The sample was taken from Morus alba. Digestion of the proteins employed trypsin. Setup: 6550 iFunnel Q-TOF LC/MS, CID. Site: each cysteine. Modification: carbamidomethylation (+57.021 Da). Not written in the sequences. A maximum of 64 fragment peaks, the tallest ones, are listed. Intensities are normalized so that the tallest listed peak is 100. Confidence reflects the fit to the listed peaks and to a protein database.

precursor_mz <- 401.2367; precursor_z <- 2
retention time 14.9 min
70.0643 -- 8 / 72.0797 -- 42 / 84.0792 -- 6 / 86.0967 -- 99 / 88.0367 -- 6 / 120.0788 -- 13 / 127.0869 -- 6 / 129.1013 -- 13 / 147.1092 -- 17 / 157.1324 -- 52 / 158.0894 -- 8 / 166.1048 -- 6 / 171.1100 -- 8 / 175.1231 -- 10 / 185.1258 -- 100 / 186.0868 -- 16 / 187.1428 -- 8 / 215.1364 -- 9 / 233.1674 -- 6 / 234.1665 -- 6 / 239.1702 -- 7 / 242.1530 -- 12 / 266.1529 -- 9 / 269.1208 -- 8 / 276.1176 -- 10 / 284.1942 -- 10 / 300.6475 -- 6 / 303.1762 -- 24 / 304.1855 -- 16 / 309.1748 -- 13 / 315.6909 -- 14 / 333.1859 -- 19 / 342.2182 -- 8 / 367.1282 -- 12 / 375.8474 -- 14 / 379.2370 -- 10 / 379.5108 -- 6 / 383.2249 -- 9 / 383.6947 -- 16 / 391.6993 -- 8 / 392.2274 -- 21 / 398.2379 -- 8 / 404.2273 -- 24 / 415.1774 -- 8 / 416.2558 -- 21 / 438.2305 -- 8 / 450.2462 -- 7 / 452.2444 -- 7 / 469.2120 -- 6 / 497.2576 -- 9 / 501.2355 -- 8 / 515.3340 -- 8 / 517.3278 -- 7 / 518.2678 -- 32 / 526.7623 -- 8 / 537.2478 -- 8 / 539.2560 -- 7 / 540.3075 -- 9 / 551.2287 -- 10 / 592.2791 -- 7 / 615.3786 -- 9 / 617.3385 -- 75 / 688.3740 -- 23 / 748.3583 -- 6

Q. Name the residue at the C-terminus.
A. It is arginine (R).

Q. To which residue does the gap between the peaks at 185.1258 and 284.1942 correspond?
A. The step is 99.0684; valine (V) has residue mass 99.0684 and matches it.

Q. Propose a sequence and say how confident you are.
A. LAVNASAR (strong)

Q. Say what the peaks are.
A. 72.0797 immonium V | 86.0967 immonium L/I | 157.1324 a2 | 158.0894 y1-NH3 | 185.1258 b2 | 186.0868 int NA | 284.1942 b3 | 309.1748 y6²⁺ | 333.1859 y3 | 392.2274 precursor-H2O²⁺ | 398.2379 b4 | 404.2273 y4 | 452.2444 b5-NH3 | 501.2355 y5-NH3 | 518.2678 y5 | 617.3385 y6 | 688.3740 y7

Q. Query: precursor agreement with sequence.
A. The mass error is +10.5 ppm, as the calculated m/z is 401.2325.

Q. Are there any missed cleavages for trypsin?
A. It has none.